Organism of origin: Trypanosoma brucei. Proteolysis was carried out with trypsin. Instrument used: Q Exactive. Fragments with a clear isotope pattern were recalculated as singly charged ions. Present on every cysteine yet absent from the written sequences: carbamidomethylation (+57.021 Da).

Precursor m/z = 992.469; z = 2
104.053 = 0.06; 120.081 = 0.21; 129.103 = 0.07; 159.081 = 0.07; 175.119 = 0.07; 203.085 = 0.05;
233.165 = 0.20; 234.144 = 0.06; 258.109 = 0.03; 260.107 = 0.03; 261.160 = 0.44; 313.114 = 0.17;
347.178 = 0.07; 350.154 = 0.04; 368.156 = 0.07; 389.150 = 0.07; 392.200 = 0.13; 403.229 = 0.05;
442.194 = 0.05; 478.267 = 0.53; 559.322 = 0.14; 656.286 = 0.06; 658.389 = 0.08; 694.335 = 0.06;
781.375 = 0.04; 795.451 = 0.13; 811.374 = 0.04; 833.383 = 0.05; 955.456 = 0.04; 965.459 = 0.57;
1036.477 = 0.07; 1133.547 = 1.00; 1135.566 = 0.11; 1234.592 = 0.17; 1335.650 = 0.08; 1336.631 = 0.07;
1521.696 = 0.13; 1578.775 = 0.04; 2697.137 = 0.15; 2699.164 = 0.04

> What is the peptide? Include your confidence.
FLMAGETTPAPSSSEPFSK
Estimated probability: 99%

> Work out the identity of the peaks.
104.053 = imm M | 120.081 = imm F | 129.103 = y1-H2O | 203.085 = int(MA) | 233.165 = a2 | 234.144 = y2 | 258.109 = int(AGE) | 260.107 = int(MAG) | 261.160 = b2 | 389.150 = int(MAGE) | 392.200 = b3 | 478.267 = y4 | 694.335 = y6 | 781.375 = y7 | 833.383 = b8-H2O | 965.459 = y9 | 1133.547 = y11 | 1234.592 = y12 | 1335.650 = y13 | 1521.696 = y15

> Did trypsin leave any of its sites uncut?
Missed sites: 0.

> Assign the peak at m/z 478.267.
m/z 478.267 corresponds to y4, i.e. the last 4 residues (PFSK), charge 1+.

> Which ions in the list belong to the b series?
b2 and b3.